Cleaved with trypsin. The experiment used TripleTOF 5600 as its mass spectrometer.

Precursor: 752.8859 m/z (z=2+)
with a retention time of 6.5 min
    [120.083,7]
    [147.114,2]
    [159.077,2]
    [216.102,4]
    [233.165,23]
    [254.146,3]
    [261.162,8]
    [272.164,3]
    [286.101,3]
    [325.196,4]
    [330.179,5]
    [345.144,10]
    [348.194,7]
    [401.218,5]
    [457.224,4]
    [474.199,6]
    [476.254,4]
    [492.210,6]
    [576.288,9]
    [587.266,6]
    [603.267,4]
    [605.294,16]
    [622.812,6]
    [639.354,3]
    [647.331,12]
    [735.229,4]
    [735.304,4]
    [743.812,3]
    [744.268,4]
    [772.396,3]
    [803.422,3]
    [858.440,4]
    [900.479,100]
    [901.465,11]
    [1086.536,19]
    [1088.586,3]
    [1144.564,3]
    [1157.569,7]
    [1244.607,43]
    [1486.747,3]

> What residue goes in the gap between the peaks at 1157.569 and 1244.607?
The residue mass of serine (S) is 87.032, which matches the gap of 87.038.

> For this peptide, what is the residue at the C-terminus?
Lysine, i.e. K.

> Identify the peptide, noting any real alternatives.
{"FISAGEPGVASQVDK": "99%"}

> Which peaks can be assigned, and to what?
y1 (147.114), y5 (576.288), y6 (647.331), y8 (803.422), y9 (900.479), y11 (1086.536), y12 (1157.569), y13 (1244.607), y13 2+ (622.812), b2 (261.162), b3 (348.194), b5 (476.254), b6 (605.294), b9 (858.440), b12 (1144.564), b3-H2O (330.179), b4-H2O (401.218), a2 (233.165), SA internal (159.077), SAGE internal (345.144), immonium F (120.083)

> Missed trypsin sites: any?
No, none.

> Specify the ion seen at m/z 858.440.
m/z 858.440: b9, the first 9 residues (FISAGEPGV), charge 1+.